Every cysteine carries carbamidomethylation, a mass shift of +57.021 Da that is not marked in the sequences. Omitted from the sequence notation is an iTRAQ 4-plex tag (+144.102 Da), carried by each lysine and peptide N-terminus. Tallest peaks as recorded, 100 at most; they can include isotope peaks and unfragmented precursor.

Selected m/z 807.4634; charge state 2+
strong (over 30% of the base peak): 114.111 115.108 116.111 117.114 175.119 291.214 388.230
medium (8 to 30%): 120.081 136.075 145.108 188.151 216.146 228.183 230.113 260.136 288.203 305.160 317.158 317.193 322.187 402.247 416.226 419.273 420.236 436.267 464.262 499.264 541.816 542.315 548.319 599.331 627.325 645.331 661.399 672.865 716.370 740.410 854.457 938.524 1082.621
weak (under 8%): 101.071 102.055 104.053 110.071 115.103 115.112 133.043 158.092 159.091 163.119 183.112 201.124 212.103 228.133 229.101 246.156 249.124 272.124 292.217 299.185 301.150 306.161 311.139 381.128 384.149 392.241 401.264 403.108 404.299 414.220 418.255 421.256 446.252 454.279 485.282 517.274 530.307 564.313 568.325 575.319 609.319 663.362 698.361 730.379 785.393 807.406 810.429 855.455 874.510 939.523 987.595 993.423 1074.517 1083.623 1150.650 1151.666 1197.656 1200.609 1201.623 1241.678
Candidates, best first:
1) ATFYLNVLEQK - secure, 99%
Bonds covered: 10 of 10
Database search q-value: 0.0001
From protein: Coatomer subunit gamma-1 (Copg1, Q9QZE5)
Residues: 528-538
Neutral mass: 1612.912 Da
Fragment annotation: y1 at 291.214; y2 at 419.273; y3 at 548.319; y4 at 661.399; y6 at 874.510; y7 at 987.595; y8 at 1150.650; b1 at 216.146; b2 at 317.193; b3 at 464.262; b4 at 627.325; b5 at 740.410; b6 at 854.457; y2-H2O at 401.264; y2-NH3 at 402.247; y3-H2O at 530.307; b2-H2O at 299.185; b3-H2O at 446.252; b4-H2O at 609.319; a1 at 188.151; a3 at 436.267; a4 at 599.331; immonium Q at 101.071; immonium E at 102.055; immonium F at 120.081; immonium Y at 136.075; whole tag at 145.108; reporter at 114.111; reporter at 115.103; reporter at 115.108; reporter at 115.112; reporter at 116.111; reporter at 117.114; y1 13C at 292.217; b6 13C at 855.455

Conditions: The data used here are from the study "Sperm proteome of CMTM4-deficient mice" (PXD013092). Source organism: Mus musculus. Experimental condition: material: sperm; itraq mix: Cmtm4 knockout and wild type. The peptides result from digestion with trypsin. Mass spectrometer used: Q Exactive.